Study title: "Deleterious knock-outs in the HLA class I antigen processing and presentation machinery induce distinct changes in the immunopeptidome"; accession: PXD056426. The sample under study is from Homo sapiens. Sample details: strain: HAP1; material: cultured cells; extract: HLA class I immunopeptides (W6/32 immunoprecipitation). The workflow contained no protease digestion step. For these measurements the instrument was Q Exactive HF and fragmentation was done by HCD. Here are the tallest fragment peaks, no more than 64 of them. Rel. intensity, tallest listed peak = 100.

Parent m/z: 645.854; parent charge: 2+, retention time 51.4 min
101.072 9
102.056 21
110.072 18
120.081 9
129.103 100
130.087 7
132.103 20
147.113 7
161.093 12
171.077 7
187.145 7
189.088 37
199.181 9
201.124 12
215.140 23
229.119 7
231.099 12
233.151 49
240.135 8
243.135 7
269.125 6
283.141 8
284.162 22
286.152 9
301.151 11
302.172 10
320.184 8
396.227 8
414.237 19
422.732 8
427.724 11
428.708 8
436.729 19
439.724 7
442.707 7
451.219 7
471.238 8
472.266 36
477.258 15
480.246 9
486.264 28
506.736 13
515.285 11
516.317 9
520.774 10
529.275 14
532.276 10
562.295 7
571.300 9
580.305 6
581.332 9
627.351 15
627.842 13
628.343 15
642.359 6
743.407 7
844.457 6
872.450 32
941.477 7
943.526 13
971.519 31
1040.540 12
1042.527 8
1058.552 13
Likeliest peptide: REKDLTEVSTL, 99%
Modifications: none | Theoretical neutral mass: 1289.6827 Da | Bond coverage: 8 of 10 | Source protein: DCC-interacting protein 13-beta (APPL2, Q8NEU8) | Protein positions: 119-129 | Residues the ladder does not order: R1-E2, K3-D4
Labelled peaks: 132.103: y1, 233.151: y2, 320.184: y3, 286.152: b2, 529.275: b4, 642.359: b5, 743.407: b6, 872.450: b7, 436.729: b7++, 971.519: b8, 486.264: b8++, 1058.552: b9, 580.305: b10++, 215.140: y2-H2O, 302.172: y3-H2O, 269.125: b2-NH3, 427.724: b7-H2O++, 477.258: b8-H2O++, 1040.540: b9-H2O, 520.774: b9-H2O++, 571.300: b10-H2O++, 844.457: a7, 943.526: a8, 102.056: imm. E